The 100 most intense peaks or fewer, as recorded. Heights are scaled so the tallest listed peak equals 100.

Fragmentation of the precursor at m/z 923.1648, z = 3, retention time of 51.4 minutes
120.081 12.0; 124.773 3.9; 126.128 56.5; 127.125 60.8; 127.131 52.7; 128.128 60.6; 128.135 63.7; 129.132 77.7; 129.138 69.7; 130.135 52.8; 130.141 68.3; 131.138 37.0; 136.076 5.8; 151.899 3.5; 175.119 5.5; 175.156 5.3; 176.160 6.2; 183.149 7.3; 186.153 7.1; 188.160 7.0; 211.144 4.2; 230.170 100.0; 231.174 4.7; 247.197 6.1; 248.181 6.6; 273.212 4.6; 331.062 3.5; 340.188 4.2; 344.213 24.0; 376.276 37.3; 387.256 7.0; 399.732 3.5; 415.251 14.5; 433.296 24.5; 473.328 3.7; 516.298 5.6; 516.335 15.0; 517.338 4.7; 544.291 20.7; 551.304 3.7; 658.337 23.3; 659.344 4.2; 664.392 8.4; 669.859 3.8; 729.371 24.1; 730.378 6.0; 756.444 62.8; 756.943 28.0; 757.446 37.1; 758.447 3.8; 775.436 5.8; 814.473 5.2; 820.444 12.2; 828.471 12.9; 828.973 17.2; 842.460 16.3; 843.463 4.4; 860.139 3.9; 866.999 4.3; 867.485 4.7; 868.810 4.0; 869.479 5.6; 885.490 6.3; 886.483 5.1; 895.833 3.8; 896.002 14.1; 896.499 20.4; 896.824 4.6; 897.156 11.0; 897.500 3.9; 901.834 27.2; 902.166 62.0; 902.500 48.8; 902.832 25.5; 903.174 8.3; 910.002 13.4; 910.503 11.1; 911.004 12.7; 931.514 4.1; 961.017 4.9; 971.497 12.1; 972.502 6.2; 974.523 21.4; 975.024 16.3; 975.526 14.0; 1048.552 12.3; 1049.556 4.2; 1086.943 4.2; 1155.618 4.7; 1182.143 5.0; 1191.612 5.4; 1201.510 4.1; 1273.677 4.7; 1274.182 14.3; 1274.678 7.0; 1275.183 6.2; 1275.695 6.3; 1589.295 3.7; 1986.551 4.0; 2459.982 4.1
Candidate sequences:
- (tmt)-NAENAIEALK(tmt)E(me)YEPE(me)M(ox)GK(tmt) | medium, 75%
- (tmt)-NAENAIEALK(tmt)E(me)YEP(ox)E(me)MGK(tmt) | very low, 10%
Observed mass: 2766.473 Da
Peak identities, assuming the first:
| m/z | ion |
|---|---|
| 376.276 | y1 +K(tmt) |
| 433.296 | y2 +G |
| 820.444 | y5 +PE(me)M(ox) |
| 344.213 | b1 +(tmt)-N |
| 415.251 | b2 +A |
| 544.291 | b3 +E |
| 658.337 | b4 +N |
| 729.371 | b5 +A |
| 842.460 | b6 +I |
| 971.497 | b7 +E |
| 1155.618 | b9 +AL |
| 828.471 | b11(2+) +K(tmt)E(me) |
| 910.002 | b12(2+) +Y |
| 974.523 | b13(2+) +E |
| 516.335 | y3-64 |
| 756.444 | y5-64 |
| 885.490 | y6-64 |
| 1048.552 | y7-64 |
| 1191.612 | y8-64 |
| 387.256 | a2 |
| 516.298 | a3 |
| 901.834 | precursor-64(3+) |
| 136.076 | imm(Y) |
| 230.170 | tag ion |
| 126.128 | tag reporter |
| 127.125 | tag reporter |
| 127.131 | tag reporter |
| 128.128 | tag reporter |
| 128.135 | tag reporter |
| 129.132 | tag reporter |
| 129.138 | tag reporter |
| 130.135 | tag reporter |
| 130.141 | tag reporter |
| 131.138 | tag reporter |
| 231.174 | tag ion iso1 |
| 517.338 | y3-64 iso1 |
| 659.344 | b4 iso1 |
| 730.378 | b5 iso1 |
| 757.446 | y5-64 iso1 |
| 758.447 | y5-64 iso2 |
| 828.973 | b11(2+) iso1 |
| 843.463 | b6 iso1 |
| 902.166 | precursor-64(3+) iso1 |
| 902.500 | precursor-64(3+) iso2 |
| 902.832 | precursor-64(3+) iso3 |
| 910.503 | b12(2+) iso1 |
| 911.004 | b12(2+) iso2 |
| 972.502 | b7 iso1 |
| 975.024 | b13(2+) iso1 |
| 975.526 | b13(2+) iso2 |
| 1049.556 | y7-64 iso1 |

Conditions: Taxonomy: Mus musculus. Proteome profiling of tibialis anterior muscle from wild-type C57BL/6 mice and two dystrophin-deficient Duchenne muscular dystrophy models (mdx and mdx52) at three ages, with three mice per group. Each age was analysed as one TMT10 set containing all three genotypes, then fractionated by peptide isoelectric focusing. Sample conditions: strain: C57BL/6 background; material: tibialis anterior muscle; health: mixed: healthy and Duchenne muscular dystrophy models; multiplexed genotypes: wild type, mdx, mdx52 (3 mice each); fraction: IEF fraction 71. The proteins were cleaved with trypsin. The measurements used Q Exactive as the mass spectrometer and HCD for fragmentation.